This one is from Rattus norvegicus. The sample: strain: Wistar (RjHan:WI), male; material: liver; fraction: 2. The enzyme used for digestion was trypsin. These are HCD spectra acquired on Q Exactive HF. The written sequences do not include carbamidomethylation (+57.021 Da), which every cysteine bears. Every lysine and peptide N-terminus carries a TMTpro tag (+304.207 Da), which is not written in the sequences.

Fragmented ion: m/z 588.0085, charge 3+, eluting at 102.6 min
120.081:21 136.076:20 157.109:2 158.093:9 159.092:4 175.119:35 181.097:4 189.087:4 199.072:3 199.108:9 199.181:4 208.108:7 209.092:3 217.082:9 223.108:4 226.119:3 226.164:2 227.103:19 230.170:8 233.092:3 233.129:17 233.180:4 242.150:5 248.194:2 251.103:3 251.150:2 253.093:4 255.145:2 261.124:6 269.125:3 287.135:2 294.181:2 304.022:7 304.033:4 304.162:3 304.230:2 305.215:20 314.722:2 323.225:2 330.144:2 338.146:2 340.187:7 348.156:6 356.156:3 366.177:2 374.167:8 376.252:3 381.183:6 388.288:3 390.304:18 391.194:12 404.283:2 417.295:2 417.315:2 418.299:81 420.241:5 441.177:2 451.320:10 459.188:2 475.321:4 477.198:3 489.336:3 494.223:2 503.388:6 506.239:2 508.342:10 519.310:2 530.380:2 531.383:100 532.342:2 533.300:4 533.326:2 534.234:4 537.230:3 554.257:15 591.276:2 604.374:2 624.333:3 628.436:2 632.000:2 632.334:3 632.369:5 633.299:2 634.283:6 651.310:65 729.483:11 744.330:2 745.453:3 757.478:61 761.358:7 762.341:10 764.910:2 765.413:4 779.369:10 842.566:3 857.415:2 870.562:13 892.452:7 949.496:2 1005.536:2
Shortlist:
#1 LLPELLQPYSER	0.99
Modifications: only the fixed ones
Mass error: +2.2 ppm
Explained intensity: 77%
Backbone bonds with an ion: 11 of 11
Precursor neutral mass: 1761.004 Da
Identified fragments: 175.119 y1; 304.162 y2; 391.194 y3; 554.257 y4; 651.310 y5; 779.369 y6; 892.452 y7; 1005.536 y8; 418.299 b1; 531.383 b2; 628.436 b3; 757.478 b4; 870.562 b5; 157.109 y1-H2O; 158.093 y1-NH3; 287.135 y2-NH3; 374.167 y3-NH3; 537.230 y4-NH3; 633.299 y5-H2O; 634.283 y5-NH3; 761.358 y6-H2O; 762.341 y6-NH3; 381.183 y6-H2O 2+; 390.304 a1; 503.388 a2; 729.483 a4; 842.566 a5; 189.087 internal SE-CO; 199.072 internal SE-H2O; 199.108 internal PE-CO; 209.092 internal PE-H2O; 217.082 internal SE; 223.108 internal YS-CO; 226.119 internal QP; 227.103 internal PE; 233.092 internal YS-H2O; 233.129 internal PY-CO; 242.150 internal LQ; 251.103 internal YS; 261.124 internal PY; 330.144 internal PYS-H2O; 340.187 internal LPE; 348.156 internal PYS; 477.198 internal PYSE; 136.076 immonium Y; 305.215 cleaved tag